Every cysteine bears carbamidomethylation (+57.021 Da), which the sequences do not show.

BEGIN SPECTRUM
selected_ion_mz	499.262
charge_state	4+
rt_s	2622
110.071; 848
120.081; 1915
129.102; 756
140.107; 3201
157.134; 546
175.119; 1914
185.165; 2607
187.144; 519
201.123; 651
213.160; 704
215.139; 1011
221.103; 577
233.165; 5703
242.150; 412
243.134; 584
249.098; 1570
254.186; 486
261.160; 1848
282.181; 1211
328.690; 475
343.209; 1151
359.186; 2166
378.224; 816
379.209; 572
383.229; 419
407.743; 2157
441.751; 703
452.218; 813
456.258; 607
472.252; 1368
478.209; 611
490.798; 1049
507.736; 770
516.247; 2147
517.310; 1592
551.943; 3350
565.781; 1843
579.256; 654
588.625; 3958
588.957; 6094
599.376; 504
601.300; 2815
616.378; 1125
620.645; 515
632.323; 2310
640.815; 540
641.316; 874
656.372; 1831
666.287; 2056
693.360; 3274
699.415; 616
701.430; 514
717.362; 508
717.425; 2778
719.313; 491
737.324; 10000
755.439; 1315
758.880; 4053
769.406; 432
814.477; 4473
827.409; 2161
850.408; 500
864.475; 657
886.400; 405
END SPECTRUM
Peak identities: 175.119 [y1] | 717.362 [y5] | 359.186 [y5^2] | 452.218 [y7^2] | 516.247 [y8^2] | 565.781 [y9^2] | 601.300 [y10^2] | 693.360 [y11^2] | 758.880 [y12^2] | 827.409 [y13^2] | 551.943 [y13^3] | 632.323 [y15^3] | 213.160 [b2] | 864.475 [b7] | 886.400 [y7-NH3] | 507.736 [y8-NH3^2] | 185.165 [a2] | 379.209 [int LQH] | 110.071 [imm H]
Proposed peptide: VLQHMK[Propionyl]AVQADQERER [90%]
Mods: propionylation on K6
Monoisotopic mass: 1993.0163 Da
Intensity explained: 32%
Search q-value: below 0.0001
Protein match: Leucine-rich repeat-containing protein 59 (LRRC59, Q96AG4)
Residues: 144-159
Species: Homo sapiens

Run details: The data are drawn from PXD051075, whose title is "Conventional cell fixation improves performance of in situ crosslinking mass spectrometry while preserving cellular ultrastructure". The study covers Escherichia coli and Homo sapiens. Sample conditions: strain: A549; material: cells; treatment: 4% formaldehyde fixation; dose: 1 mM labeling reagent; time: 30 min labeling; medium: Ham's F-12K with 10% FBS. The enzyme used for digestion was trypsin. Acquired on Orbitrap Eclipse with HCD.